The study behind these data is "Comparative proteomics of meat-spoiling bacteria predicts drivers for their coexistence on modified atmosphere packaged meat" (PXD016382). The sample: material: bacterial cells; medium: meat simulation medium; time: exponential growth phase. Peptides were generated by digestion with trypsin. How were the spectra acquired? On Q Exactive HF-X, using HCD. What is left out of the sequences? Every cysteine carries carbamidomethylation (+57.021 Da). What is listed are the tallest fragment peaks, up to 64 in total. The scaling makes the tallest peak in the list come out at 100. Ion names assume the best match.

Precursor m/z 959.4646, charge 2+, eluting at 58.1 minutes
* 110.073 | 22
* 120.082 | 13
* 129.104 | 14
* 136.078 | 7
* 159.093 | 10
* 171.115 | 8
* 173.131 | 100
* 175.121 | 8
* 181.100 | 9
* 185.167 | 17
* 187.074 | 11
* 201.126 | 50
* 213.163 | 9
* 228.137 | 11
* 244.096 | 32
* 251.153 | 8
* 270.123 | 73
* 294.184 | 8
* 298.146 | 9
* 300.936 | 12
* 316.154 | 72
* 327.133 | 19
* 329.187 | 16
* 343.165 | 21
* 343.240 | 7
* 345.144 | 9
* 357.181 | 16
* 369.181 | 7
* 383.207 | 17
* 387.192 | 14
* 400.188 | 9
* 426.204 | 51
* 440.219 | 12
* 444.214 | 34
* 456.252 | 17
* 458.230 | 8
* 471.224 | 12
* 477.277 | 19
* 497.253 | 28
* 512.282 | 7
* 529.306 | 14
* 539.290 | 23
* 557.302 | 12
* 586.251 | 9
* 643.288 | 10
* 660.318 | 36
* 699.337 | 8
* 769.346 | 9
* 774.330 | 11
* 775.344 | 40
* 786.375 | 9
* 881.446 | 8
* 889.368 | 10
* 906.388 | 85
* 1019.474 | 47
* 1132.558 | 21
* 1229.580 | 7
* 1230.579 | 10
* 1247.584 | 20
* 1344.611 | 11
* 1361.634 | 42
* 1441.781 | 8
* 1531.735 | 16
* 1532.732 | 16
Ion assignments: y2 at 270.123; y3 at 383.207; y4 at 497.253; y5 at 660.318; y6 at 775.344; y7 at 906.388; y8 at 1019.474; y9 at 1132.558; y10 at 1247.584; y11 at 1361.634; y13 at 1531.735; b2 at 201.126; b3 at 316.154; b4 at 387.192; b5 at 444.214; b6 at 557.302; b8 at 786.375; y5-17 at 643.288; y7-17 at 889.368; y10-18 at 1229.580; y11-17 at 1344.611; b3-18 at 298.146; b4-18 at 369.181; b5-18 at 426.204; b6-18 at 539.290; b8-17 at 769.346; b9-18 at 881.446; a2 at 173.131; a6 at 529.306; internal GI at 171.115; internal DA at 187.074; internal IN at 228.137; internal DAG at 244.096; internal LH at 251.153; internal IND at 343.165; internal DAGI at 357.181; internal GIND at 400.188; internal INDL at 456.252; imm. H at 110.073; imm. Y at 136.078; y10-18 13C at 1230.579; y13 13C at 1532.732
Rank 1: TVDAGINDLIMDYNLHN
Certainty: very strong, 99%
Molecular formula: C82H128N22O29S | Theoretical neutral mass: 1916.8938 Da | Share of listed intensity explained: 81% | Bonds covered: 14 of 16 | Protein match: DUF2969 domain-containing protein (RAK27_00490, A0AAW9JRD9) | Taxon: Carnobacterium maltaromaticum | Neutral mass: 1916.915 Da | Stretches of unproven order: T1-V2, H16-N17